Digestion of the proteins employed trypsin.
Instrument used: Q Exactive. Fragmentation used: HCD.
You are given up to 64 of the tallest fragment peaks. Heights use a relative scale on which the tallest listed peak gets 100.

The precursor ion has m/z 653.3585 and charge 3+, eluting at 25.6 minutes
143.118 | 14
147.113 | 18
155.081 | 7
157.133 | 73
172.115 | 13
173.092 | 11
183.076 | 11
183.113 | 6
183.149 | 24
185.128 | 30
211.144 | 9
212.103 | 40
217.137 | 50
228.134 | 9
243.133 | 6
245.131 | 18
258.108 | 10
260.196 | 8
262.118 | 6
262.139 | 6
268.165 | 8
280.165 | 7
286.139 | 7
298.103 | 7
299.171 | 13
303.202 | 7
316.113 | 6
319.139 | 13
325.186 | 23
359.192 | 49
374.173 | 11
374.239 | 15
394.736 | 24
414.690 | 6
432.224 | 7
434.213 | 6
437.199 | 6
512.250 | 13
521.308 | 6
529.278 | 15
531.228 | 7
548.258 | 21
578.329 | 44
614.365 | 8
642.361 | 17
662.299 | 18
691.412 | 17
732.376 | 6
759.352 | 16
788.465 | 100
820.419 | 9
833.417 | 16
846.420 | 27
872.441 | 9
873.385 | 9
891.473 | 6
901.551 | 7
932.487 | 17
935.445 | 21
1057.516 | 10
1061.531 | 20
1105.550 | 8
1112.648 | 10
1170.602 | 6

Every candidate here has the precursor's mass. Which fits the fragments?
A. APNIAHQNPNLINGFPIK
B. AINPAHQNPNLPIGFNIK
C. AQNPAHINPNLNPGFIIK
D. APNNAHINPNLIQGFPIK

Option B, AINPAHQNPNLPIGFNIK.

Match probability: 99%
Fragment assignments:
- 147.113: y1
- 157.133: a2
- 185.128: b2
- 260.196: y2
- 268.165: int. PIG
- 299.171: b3
- 319.139: int. GFN
- 325.186: int. INP
- 374.239: y3
- 394.736: y7²⁺
- 432.224: int. IGFN
- 434.213: int. PAHQ
- 521.308: y4
- 529.278: int. PIGFN
- 548.258: int. PAHQN
- 578.329: y5
- 642.361: int. PIGFNI
- 691.412: y6
- 732.376: b7
- 788.465: y7
- 846.420: b8
- 901.551: y8
- 1057.516: b10
- 1112.648: y10
- 1170.602: b11
Probable co-eluting peptide: MLEVC[+57.0215]QELGVK (2+), giving b2 245.131, y3 303.202, b3 374.173, y7 833.417, y8 932.487, y9 1061.531